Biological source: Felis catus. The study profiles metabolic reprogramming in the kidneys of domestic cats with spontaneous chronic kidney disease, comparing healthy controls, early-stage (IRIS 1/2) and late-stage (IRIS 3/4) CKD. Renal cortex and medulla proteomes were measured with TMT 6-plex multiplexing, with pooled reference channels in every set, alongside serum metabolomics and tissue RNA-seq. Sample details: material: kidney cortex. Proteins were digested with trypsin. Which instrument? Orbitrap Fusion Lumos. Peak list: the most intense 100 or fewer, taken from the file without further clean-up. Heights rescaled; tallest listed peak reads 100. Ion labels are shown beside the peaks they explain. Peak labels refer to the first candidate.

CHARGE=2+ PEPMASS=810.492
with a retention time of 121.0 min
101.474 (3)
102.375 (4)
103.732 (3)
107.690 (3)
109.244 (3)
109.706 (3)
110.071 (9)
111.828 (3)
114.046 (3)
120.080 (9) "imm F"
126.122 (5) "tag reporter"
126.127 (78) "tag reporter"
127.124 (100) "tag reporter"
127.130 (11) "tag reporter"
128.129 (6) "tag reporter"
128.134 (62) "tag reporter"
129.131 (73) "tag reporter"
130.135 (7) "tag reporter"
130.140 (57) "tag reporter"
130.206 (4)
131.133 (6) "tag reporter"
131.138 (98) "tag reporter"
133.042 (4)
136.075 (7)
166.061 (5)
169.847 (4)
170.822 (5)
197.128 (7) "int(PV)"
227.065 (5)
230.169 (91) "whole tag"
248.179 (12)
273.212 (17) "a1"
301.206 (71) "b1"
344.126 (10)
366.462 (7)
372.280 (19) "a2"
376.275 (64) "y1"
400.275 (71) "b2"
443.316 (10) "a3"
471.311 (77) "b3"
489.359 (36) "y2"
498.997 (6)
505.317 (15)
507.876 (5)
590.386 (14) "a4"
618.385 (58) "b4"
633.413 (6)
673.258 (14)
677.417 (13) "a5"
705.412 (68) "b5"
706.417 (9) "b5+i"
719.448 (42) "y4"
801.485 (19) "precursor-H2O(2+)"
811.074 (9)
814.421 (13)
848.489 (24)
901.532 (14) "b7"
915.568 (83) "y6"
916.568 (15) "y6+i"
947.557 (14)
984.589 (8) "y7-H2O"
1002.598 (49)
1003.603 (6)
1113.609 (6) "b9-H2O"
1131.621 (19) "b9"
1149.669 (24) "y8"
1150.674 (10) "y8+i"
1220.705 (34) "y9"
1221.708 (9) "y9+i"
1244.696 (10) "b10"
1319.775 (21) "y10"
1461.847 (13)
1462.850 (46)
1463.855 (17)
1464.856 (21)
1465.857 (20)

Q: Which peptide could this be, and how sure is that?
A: [+229.1629]-AVAFSPVTELK[+229.1629]
ID confidence: 0.99

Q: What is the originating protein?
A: ATP-dependent 6-phosphofructokinase (PFKL, A0ABI7XWV2), residues 753 to 763.

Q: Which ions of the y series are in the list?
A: y1, y2, y4, y6, y8, y9 and y10.